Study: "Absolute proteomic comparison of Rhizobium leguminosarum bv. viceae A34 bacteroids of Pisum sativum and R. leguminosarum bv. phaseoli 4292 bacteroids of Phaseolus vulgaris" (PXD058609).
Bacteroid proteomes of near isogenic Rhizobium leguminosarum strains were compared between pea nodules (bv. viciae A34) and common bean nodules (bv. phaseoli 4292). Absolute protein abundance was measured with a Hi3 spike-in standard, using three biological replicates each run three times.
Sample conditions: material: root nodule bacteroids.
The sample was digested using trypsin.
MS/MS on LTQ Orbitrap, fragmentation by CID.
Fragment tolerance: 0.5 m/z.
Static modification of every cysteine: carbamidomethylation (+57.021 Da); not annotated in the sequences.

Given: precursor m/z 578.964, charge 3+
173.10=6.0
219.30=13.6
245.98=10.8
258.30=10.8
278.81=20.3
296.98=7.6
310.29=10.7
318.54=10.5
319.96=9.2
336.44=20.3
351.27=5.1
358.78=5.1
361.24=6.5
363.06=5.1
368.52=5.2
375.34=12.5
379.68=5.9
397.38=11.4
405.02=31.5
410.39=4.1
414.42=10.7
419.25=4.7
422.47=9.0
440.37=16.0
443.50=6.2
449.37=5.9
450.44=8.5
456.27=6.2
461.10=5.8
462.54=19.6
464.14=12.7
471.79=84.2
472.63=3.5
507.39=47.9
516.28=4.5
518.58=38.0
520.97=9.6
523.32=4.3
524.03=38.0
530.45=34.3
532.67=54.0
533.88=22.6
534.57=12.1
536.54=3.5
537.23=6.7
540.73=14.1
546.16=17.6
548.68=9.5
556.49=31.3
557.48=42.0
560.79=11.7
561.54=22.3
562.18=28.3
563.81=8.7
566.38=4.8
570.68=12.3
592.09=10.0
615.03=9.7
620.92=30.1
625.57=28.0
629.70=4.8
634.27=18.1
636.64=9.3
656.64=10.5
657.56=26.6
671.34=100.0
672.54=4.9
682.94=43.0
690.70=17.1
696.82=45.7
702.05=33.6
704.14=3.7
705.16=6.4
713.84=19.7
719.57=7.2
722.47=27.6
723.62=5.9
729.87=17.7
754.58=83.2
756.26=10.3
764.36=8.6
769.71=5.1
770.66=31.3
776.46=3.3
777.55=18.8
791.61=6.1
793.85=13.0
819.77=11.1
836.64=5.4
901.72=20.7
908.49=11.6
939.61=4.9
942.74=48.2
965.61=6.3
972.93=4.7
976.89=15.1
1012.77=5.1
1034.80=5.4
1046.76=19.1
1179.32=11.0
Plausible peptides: {"NLFSFLAN(+0.98)GVDPTNPK": "99%"}
Modifications: deamidation on N8
Calculated mass: 1733.8625 Da
Backbone bonds with an ion: 10 of 15
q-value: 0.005
Precursor neutral mass: 1733.870 Da
Stretches of unproven order: N1-L2, P12-K16
What each peak is: 278.81 is y5++ | 336.44 is y6++ | 375.34 is b3 | 414.42 is y8++ | 462.54 is b4 | 471.79 is y9++ | 507.39 is y10++ | 524.03 is b10-H2O++ | 532.67 is b10++ | 556.49 is y5 | 563.81 is y11++ | 671.34 is y6 | 722.47 is b6 | 723.62 is b6 13C | 754.58 is y14++ | 770.66 is y7 | 776.46 is b7-NH3 | 908.49 is b8 | 942.74 is y9 | 965.61 is b9